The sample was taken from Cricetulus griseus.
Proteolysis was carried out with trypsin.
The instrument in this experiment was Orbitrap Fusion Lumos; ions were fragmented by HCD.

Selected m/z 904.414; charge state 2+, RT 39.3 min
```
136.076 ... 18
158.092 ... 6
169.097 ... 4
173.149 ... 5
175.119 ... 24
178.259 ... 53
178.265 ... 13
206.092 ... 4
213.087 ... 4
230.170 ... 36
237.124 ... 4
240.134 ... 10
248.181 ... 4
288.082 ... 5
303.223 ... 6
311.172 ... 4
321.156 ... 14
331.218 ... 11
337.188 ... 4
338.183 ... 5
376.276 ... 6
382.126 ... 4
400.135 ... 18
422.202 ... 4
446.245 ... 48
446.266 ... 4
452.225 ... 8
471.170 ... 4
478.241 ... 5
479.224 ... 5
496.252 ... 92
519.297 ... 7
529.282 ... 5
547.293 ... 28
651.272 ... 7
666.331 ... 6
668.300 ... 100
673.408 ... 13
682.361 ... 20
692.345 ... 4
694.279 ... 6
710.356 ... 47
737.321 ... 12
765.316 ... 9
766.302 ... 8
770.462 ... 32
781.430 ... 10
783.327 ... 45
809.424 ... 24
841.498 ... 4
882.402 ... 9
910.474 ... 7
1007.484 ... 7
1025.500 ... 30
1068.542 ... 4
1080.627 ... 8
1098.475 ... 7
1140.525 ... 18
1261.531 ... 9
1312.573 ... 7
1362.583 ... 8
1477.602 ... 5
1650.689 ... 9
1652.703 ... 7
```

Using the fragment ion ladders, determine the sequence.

The neutral mass is 1806.813 Da for the 2+ precursor at m/z 904.414.

y series, read from the C-terminus, beginning at water plus a proton (19.018):
y1 175.119: +156.101 = R
y2 338.183: +163.064 = Y
y4 496.252: +158.069 = a gap (could be A + S, or G + T, in either order)
y6 668.300: +172.048 = a gap (could be D + G, in either order)
y7 783.327: +115.027 = a gap consistent with D
y ion 1098.475: +315.148 = a gap, left open
y ion 1261.531: +163.056 = Y
y ion 1362.583: +101.052 = T
y ion 1477.602: +115.019 = D
From the end of the y ladder to the whole peptide (MH+): 330.22 = T with the terminal +229.16

b series read N-terminus first; origin at a proton (1.007):
b1 331.218: +330.211 = T with the terminal +229.16
b2 446.245: +115.027 = D
b3 547.293: +101.048 = T
b4 710.356: +163.063 = Y
b5 809.424: +99.068 = V
b6 910.474: +101.050 = T
b7 1025.500: +115.026 = D
b8 1140.525: +115.025 = a gap consistent with D
b10 1312.573: +172.048 = a gap (could be D + G, in either order)

Reading, N- to C-terminus: [+229.1629]-TDTYVTD[gap 115.025][gap 172.048][gap 158.069]YR (unresolved stretches are given as masses).

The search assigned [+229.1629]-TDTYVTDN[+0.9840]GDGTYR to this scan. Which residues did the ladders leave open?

The gap of 115.025 is N[+0.9840], calculated 115.027.
The gap of 172.048 is GD, calculated 172.048.
The gap of 158.069 is GT, calculated 158.069.
Whole peptide: calculated 1806.811 Da, measured 1806.813.

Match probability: 99%
Peak identities:
m/z 136.08: Imm-Y
m/z 158.09: y1-NH3
m/z 175.12: y1
m/z 230.17: cleaved tag
m/z 288.08: int(DN[+0.9840]G)
m/z 303.22: a1
m/z 321.16: y2-NH3
m/z 331.22: b1
m/z 338.18: y2
m/z 422.20: y3-NH3
m/z 446.25: b2
m/z 478.24: y4-H2O
m/z 479.22: y4-NH3
m/z 496.25: y4
m/z 519.30: a3
m/z 529.28: b3-H2O
m/z 547.29: b3
m/z 651.27: y6-NH3
m/z 668.30: y6
m/z 682.36: a4
m/z 692.35: b4-H2O
m/z 710.36: b4
m/z 765.32: y7-H2O
m/z 766.30: y7-NH3
m/z 781.43: a5
m/z 783.33: y7
m/z 809.42: b5
m/z 910.47: b6
m/z 1007.48: b7-H2O
m/z 1025.50: b7
m/z 1098.48: y10
m/z 1140.53: b8
m/z 1261.53: y11
m/z 1312.57: b10
m/z 1362.58: y12
m/z 1477.60: y13